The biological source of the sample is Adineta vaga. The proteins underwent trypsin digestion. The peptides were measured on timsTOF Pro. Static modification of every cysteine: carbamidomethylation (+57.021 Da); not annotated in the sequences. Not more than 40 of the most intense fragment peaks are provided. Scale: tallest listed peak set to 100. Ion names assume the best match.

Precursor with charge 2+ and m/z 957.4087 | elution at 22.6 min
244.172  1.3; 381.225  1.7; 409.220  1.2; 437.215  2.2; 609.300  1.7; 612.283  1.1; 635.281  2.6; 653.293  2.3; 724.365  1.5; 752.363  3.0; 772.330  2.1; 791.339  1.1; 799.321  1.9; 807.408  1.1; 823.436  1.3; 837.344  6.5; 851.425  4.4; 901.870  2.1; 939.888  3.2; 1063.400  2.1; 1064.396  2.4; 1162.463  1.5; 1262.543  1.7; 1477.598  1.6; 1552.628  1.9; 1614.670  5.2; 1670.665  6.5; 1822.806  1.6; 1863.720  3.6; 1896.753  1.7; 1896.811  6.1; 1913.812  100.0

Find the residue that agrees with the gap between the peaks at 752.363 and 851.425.
The gap amounts to 99.062; the matching residue is valine (V) at residue mass 99.068.

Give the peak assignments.
prec: 1913.812
b(14): 1670.665
y(13): 1614.670
b(8): 851.425
b(7): 752.363
b(6)-H2O: 635.281
y(8) 13C: 1064.396
b(6): 653.293
b(4): 437.215
y(6): 772.330
y(8): 1063.400
y(13)-NH3++: 799.321
y(3): 381.225
y(12): 1477.598
y(9): 1162.463
a(7): 724.365
a(8): 823.436
a(4): 409.220
y(5): 612.283

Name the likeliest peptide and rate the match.
1) LEGHTDVVMCCACHPK [99%]

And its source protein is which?
WDR5-like beta-propeller domain-containing protein (EDS130_LOCUS17985, A0A814L7V1, Adineta ricciae), residues 305 to 320 (shared; other genes: 1).

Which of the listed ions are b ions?
b4, b6, b7, b8 and b14.

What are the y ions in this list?
y3, y5, y6, y8, y9, y12 and y13.

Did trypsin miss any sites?
No missed cleavages.